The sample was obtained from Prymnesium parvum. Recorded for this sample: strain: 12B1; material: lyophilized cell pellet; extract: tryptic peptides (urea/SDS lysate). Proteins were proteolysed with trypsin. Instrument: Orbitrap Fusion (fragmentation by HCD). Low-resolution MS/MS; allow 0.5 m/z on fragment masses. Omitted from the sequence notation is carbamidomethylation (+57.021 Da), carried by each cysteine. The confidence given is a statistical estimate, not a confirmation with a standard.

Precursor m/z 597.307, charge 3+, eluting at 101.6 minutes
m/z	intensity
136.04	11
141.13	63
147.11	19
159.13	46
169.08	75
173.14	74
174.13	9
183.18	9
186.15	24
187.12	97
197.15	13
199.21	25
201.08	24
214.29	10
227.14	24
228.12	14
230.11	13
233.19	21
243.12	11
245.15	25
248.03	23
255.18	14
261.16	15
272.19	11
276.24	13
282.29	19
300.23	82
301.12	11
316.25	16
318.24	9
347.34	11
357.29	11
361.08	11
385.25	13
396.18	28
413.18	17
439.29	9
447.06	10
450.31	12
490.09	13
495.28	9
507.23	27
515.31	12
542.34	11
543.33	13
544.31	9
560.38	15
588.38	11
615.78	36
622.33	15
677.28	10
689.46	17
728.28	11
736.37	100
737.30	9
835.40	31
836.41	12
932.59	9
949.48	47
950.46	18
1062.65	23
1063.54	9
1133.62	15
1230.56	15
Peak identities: 147.11 y1, 347.34 y3, 507.23 y4, 622.33 y5, 736.37 y6, 835.40 y7, 949.48 y8, 1062.65 y9, 1133.62 y10, 1230.56 y11, 615.78 y11 2+, 689.46 y12 2+, 187.12 b2, 300.23 b3, 413.18 b4, 560.38 b5, 728.28 b7, 169.08 b2-H2O, 542.34 b5-H2O, 159.13 a2, 272.19 a3, 385.25 a4, 737.30 y6 M+1, 836.41 y7 M+1, 950.46 y8 M+1, 1063.54 y9 M+1
ID: GELLFPAINVNDCVTK, near certain
Modifications: only the fixed ones; Calculated mass: 1788.9080 Da; Backbone bonds with an ion: 13 of 15; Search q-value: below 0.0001; Observed mass: 1788.899 Da; Residues the ladder does not order: G1-E2, V14-T15